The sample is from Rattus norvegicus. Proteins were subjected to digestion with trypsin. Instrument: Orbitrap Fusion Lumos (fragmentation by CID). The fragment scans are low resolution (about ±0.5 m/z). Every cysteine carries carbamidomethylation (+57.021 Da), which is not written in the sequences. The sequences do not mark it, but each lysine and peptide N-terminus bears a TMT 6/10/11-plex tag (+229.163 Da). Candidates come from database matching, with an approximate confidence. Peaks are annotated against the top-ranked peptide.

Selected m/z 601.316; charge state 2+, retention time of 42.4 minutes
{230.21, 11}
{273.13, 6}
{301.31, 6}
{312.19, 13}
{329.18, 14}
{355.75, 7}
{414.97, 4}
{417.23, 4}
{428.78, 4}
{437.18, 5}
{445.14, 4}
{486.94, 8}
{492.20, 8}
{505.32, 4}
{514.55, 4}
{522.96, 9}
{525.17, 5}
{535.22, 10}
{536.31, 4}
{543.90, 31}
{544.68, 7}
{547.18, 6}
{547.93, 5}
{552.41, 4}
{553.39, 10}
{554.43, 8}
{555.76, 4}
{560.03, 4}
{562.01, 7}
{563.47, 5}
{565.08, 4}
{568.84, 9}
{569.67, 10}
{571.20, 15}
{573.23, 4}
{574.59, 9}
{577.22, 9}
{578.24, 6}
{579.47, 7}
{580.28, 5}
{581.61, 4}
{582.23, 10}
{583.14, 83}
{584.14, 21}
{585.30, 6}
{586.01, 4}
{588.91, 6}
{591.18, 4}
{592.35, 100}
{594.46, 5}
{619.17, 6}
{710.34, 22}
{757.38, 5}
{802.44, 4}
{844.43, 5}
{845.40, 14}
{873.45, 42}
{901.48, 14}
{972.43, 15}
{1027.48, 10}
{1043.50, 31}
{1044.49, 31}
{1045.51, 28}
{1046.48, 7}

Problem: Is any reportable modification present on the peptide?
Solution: The answer is no.

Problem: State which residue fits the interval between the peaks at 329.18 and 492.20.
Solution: The gap equals 163.02 and corresponds to tyrosine (Y), which has a residue mass of 163.06.

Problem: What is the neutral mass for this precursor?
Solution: 1200.617 Da, found by subtracting 1.00728 from the m/z and multiplying the difference by 2.

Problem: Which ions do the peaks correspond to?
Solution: p-H2O 2+ = 592.35 | b6 = 873.45 | b5 = 710.34 | y3 = 329.18 | y8 = 901.48 | a6 = 845.40 | y3-NH3 = 312.19 | b4 = 582.23 | b8 = 1027.48 | y4 = 492.20 | b1 = 301.31 | a1 = 273.13 | y7 = 844.43 | y6 = 757.38 | b3 = 445.14 | a3 = 417.23

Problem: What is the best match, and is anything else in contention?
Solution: AGSHQYPGR
Confidence in the match: secure

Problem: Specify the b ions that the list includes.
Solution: b1, b3, b4, b5, b6 and b8.

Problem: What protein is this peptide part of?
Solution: Golgi resident protein GCP60 (Acbd3, Q7TNY6), residues 491 to 499.

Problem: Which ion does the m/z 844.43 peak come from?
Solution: At m/z 844.43 the ion is y7, which denotes the last 7 residues (SHQYPGR), charge 1+.

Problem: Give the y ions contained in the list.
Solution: y3, y4, y6, y7 and y8.